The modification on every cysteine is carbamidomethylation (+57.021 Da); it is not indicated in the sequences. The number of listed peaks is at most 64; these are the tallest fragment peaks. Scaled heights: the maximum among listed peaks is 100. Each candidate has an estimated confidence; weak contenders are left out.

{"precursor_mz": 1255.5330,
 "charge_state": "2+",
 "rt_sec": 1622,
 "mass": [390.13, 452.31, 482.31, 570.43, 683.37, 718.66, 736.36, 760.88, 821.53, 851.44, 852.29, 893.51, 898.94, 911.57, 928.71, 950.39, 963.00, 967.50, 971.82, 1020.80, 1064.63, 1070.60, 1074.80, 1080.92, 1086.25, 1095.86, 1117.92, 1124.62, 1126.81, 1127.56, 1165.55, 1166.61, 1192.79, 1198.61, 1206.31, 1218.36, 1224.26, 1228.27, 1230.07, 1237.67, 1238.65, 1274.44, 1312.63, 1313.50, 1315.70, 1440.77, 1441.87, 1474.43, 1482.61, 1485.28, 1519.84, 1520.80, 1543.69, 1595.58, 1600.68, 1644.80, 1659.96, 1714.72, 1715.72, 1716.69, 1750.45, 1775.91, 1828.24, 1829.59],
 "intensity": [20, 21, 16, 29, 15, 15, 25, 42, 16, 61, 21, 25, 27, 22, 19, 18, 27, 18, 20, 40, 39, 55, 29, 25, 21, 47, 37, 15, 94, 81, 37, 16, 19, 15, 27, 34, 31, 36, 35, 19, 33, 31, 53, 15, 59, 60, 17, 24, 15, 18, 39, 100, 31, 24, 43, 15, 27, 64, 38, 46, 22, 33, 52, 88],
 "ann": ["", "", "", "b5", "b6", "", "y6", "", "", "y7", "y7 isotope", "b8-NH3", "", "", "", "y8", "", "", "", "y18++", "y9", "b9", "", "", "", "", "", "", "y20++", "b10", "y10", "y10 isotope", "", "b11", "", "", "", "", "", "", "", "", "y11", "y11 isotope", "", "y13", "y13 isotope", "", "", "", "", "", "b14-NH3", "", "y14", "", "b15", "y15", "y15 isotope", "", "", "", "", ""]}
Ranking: {"EEPDVIINCGAM[Oxidation]TNVDGCETNR": "99%"}
Molecular formula: C98H160N30O41S3
Theoretical neutral mass: 2509.0519 Da
Error: -0.2 ppm
Explained intensity: 43%
Cleavages seen: 14 of 21
Observed mass: 2509.051 Da

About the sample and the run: In terms of species, the sample is from Eubacterium limosum. Sample conditions: strain: ATCC 8486; genome: CP019962.1; material: cells; treatment: gamma-butyrobetaine as growth substrate; dose: 50 mM; medium: defined anaerobic low salt medium. Proteolysis: trypsin. MS used: Orbitrap Fusion. MS2 resolution: low (0.5 m/z tolerance).